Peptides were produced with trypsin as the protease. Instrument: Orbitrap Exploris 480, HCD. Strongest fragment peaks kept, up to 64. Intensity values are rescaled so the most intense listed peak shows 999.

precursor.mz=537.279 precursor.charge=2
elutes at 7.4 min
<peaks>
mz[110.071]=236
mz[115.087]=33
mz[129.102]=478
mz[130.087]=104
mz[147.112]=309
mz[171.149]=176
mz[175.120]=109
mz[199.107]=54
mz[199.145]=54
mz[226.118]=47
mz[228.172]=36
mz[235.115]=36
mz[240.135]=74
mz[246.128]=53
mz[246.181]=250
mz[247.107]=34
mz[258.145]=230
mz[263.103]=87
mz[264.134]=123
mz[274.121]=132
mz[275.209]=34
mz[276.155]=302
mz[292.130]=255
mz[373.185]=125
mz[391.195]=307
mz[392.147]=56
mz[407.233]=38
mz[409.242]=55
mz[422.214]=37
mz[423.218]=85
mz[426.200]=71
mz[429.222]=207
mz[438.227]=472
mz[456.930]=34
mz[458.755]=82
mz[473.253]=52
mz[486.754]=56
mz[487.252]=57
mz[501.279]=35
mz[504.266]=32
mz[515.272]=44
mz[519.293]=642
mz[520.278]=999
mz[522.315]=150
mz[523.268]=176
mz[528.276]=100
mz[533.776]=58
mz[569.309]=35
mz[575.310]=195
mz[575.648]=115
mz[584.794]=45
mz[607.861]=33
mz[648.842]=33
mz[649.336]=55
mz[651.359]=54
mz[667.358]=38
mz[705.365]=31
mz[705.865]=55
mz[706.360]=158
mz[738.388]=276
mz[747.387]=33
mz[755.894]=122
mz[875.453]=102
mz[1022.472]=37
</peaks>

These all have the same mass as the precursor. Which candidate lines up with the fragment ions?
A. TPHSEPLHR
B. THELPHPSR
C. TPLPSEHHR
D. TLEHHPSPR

TPHSEPLHR (A). How many b and y ions match? 8 for A, 2 for B, 6 for C and 2 for D.

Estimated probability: 0.99
Annotated peaks: {"438.23": "y7^2", "738.39": "y6", "110.07": "H immonium", "429.22": "y7-H2O^2", "522.32": "y4", "175.12": "y1", "875.45": "y7", "528.28": "prec-H2O^2", "487.25": "y8^2 isotope", "486.75": "y8^2", "199.11": "b2", "651.36": "y5"}